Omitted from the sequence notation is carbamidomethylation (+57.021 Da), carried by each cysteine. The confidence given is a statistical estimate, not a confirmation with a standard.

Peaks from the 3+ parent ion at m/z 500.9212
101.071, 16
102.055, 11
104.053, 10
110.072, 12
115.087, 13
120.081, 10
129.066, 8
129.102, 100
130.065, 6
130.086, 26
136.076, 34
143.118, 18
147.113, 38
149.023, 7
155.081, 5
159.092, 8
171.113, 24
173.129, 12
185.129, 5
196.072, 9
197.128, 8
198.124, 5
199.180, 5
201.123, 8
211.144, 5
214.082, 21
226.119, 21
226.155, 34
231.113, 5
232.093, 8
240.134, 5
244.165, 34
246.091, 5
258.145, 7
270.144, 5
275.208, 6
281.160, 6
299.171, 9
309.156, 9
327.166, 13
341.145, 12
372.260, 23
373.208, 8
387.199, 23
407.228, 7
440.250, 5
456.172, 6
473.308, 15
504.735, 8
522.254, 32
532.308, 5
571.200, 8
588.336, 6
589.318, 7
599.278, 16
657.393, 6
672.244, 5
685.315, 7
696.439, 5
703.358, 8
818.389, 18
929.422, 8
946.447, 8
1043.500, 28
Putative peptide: LGSSLPQDDDTPKK (confidence 99%)
Mods: none
Chemical formula: C63H105N17O25
Protein's organism: Mus musculus
Measured neutral mass: 1499.742 Da
Order not fixed by the main ion series: L1-G2, S4-L5
Peaks accounted for:
101.071, 16 = imm Q
102.055, 11 = ?
104.053, 10 = ?
110.072, 12 = ?
115.087, 13 = ?
120.081, 10 = ?
129.066, 8 = ?
129.102, 100 = y1-18
130.065, 6 = ?
130.086, 26 = y1-17
136.076, 34 = ?
143.118, 18 = a2
147.113, 38 = y1
149.023, 7 = ?
155.081, 5 = ?
159.092, 8 = ?
171.113, 24 = b2
173.129, 12 = ?
185.129, 5 = ?
196.072, 9 = ?
197.128, 8 = ?
198.124, 5 = ?
199.180, 5 = ?
201.123, 8 = ?
211.144, 5 = ?
214.082, 21 = internal GSS-18
226.119, 21 = ?
226.155, 34 = ?
231.113, 5 = ?
232.093, 8 = internal GSS
240.134, 5 = b3-18
244.165, 34 = ?
246.091, 5 = ?
258.145, 7 = b3
270.144, 5 = ?
275.208, 6 = y2
281.160, 6 = ?
299.171, 9 = ?
309.156, 9 = ?
327.166, 13 = b4-18
341.145, 12 = internal PQD
372.260, 23 = y3
373.208, 8 = ?
387.199, 23 = ?
407.228, 7 = ?
440.250, 5 = b5-18
456.172, 6 = internal PQDD
473.308, 15 = y4
504.735, 8 = ?
522.254, 32 = y9^2+
532.308, 5 = ?
571.200, 8 = internal PQDDD
588.336, 6 = y5
589.318, 7 = ?
599.278, 16 = ?
657.393, 6 = ?
672.244, 5 = internal PQDDDT
685.315, 7 = ?
696.439, 5 = ?
703.358, 8 = y6
818.389, 18 = y7
929.422, 8 = y8-17
946.447, 8 = y8
1043.500, 28 = y9

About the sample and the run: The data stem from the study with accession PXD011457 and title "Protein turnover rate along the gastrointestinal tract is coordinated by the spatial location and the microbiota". Species of origin: Mus musculus. Sample details: fraction: SAX fraction pH 11. Proteins were digested with trypsin. Fragmentation | HCD.